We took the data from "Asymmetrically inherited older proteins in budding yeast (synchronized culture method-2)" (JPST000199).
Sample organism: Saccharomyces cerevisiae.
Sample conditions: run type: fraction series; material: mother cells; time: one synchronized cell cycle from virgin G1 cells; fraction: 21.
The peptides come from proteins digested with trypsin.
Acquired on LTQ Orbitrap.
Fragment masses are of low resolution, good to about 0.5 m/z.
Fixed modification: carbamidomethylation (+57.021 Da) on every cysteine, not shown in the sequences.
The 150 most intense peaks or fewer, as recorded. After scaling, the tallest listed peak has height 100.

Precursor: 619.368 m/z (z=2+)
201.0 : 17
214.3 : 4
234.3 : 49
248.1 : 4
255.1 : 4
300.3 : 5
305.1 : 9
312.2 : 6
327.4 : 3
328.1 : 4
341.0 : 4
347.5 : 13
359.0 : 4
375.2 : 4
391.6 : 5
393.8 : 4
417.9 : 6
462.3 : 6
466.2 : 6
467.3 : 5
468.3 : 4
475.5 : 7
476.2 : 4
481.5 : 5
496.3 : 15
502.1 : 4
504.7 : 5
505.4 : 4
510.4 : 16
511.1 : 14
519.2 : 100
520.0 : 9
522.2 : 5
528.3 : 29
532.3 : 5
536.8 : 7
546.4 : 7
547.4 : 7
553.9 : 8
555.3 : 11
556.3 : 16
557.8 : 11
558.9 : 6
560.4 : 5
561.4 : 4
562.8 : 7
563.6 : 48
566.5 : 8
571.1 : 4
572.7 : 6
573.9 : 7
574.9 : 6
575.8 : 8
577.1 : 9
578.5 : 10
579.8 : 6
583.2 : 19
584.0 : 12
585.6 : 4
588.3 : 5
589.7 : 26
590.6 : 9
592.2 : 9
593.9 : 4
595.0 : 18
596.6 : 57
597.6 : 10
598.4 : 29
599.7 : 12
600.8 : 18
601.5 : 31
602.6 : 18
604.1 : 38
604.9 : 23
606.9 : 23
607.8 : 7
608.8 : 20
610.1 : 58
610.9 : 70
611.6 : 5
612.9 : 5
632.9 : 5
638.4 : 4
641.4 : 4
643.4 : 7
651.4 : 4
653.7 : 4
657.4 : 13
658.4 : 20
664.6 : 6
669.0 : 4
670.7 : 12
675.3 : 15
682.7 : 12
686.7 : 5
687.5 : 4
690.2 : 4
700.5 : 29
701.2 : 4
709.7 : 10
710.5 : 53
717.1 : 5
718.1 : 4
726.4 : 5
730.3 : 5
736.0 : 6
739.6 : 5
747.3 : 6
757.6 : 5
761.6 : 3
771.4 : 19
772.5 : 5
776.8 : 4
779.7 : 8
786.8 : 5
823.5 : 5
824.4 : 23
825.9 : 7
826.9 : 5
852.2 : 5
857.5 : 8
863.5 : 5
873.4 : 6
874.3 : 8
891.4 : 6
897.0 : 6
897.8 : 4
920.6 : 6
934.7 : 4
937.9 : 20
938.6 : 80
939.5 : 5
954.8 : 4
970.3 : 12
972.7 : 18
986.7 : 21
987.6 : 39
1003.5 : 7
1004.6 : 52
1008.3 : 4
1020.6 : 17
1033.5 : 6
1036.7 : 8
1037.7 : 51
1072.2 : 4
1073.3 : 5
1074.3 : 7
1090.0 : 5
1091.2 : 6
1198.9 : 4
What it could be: {"SIVNNFPLISK[+6.0201]": "99%"}
Mods: a heavy SILAC label on K11 | Monoisotopic mass: 1236.7174 Da | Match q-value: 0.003 | From protein: Killer toxin-resistance protein 5 (KRE5, P22023) | Stretches of unproven order: S1-I2, P7-K11
Annotated peaks:
ion	m/z
y9 2+	519.2
y8	938.6
p-H2O 2+	610.1
y6	710.5
y9	1037.7
y5	563.6
b5	528.3
b6-NH3	658.4
b5-H2O or y9-H2O 2+	510.4
b6	675.3
b6-H2O	657.4
y5-NH3	546.4
y8-H2O	920.6
b3	300.3
y8 M+1	939.5